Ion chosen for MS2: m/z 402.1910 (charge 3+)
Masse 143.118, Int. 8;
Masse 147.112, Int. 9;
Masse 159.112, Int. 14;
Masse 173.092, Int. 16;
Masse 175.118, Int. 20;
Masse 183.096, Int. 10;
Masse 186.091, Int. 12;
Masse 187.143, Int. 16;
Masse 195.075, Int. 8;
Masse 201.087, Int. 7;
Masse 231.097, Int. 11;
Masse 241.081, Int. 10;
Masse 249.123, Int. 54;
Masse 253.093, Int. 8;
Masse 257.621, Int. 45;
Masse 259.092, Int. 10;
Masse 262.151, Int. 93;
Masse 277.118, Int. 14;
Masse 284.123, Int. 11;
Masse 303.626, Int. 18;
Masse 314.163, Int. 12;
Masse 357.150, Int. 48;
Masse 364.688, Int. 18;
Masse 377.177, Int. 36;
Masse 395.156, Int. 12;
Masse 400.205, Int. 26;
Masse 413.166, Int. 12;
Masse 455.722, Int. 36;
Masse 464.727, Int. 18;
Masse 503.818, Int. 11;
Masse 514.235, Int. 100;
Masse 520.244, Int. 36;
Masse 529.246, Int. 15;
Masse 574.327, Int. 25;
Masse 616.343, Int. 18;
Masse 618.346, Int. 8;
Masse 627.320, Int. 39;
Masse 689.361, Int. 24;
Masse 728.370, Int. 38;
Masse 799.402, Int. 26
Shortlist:
1. FEEATIHDSR (confident)
Modified residues: none | Molecular formula: C51H77N15O19 | Error: -0.7 ppm | Backbone bonds with an ion: 9 of 9 | Measured neutral mass: 1203.551 Da
Peak annotations: 175.118 = y1, 262.151 = y2, 377.177 = y3, 514.235 = y4, 257.621 = y4^2, 627.320 = y5, 314.163 = y5^2, 728.370 = y6, 364.688 = y6^2, 799.402 = y7, 400.205 = y7^2, 464.727 = y8^2, 529.246 = y9^2, 277.118 = b2, 455.722 = y8-H2O^2, 520.244 = y9-H2O^2, 249.123 = a2, 173.092 = internal-AT, 201.087 = internal-EA, 231.097 = internal-EE-CO, 241.081 = internal-EE-H2O, 253.093 = internal-HD, 259.092 = internal-EE

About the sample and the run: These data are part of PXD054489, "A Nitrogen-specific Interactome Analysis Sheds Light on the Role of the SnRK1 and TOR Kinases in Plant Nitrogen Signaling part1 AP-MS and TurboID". The origin of the sample is Arabidopsis thaliana. Recorded for this sample: strain: PSB-D cell culture; material: cell suspension culture cells. The protease here was trypsin. Run on Q Exactive.